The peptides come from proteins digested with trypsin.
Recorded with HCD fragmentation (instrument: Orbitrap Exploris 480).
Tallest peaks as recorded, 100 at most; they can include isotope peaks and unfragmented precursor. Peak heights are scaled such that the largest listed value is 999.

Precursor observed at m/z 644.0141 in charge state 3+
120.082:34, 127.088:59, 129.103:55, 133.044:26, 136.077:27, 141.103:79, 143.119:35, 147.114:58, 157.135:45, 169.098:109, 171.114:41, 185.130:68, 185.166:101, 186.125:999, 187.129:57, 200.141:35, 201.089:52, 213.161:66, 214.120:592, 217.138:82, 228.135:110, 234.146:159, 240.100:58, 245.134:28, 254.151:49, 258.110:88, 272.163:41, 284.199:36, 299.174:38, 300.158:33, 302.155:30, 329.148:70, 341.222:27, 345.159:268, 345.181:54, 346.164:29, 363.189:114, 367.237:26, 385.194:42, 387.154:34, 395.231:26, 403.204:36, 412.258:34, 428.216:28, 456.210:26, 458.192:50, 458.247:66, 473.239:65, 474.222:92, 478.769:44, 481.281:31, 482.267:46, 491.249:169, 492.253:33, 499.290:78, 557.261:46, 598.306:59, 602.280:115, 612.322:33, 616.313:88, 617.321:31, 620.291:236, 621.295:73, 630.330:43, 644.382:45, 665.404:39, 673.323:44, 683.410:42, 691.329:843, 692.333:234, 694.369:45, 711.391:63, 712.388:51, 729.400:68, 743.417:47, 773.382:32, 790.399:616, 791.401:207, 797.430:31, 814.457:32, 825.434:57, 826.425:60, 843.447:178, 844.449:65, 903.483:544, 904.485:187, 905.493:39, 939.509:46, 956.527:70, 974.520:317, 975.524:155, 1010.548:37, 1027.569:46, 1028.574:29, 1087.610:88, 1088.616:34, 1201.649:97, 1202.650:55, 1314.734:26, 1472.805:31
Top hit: NVMLGTLNLALVAEQESK
Estimated confidence: 0.99
Formula: C83H144N22O28S
Monoisotopic mass: 1929.0241 Da
Order not fixed by the main ion series: N1-V2, G5-T6
Interpreted peaks:
  129.103 y1-H2O
  143.119 int. LG-CO
  147.114 y1
  157.135 int. LA-CO
  171.114 int. LG
  185.130 int. LA
  185.166 int. LV-CO
  186.125 a2
  187.129 a2 isotope
  200.141 int. LN-CO
  201.089 int. AE
  213.161 int. LV
  214.120 b2
  217.138 int. ML-CO
  228.135 int. LN
  234.146 y2
  240.100 int. EQ-H2O
  245.134 int. ML
  254.151 int. LGT-H2O
  258.110 int. EQ
  272.163 int. LGT
  284.199 int. ALV
  299.174 int. NLA
  300.158 int. VAE
  302.155 int. MLG
  329.148 int. AEQ
  341.222 int. LNL
  345.159 b3
  345.181 y3-H2O
  346.164 b3 isotope
  363.189 y3
  387.154 int. EQE
  403.204 int. MLGT
  412.258 int. LNLA
  428.216 int. VAEQ
  458.192 int. AEQE
  458.247 b4
  473.239 y4-H2O
  474.222 y4-NH3
  491.249 y4
  492.253 y4 isotope
  598.306 b6-H2O
  602.280 y5-H2O
  616.313 b6
  617.321 b6 isotope
  620.291 y5
  621.295 y5 isotope
  673.323 y6-H2O
  691.329 y6
  692.333 y6 isotope
  711.391 b7-H2O
  712.388 b7-H2O isotope
  729.400 b7
  790.399 y7
  791.401 y7 isotope
  825.434 b8-H2O
  826.425 b8-NH3
  843.447 b8
  844.449 b8 isotope
  903.483 y8
  904.485 y8 isotope
  905.493 y8 2nd isotope
  939.509 b9-NH3
  956.527 b9
  974.520 y9
  975.524 y9 isotope
  1010.548 b10-NH3
  1027.569 b10
  1028.574 b10 isotope
  1087.610 y10
  1088.616 y10 isotope
  1201.649 y11
  1202.650 y11 isotope
  1314.734 y12
  1472.805 y14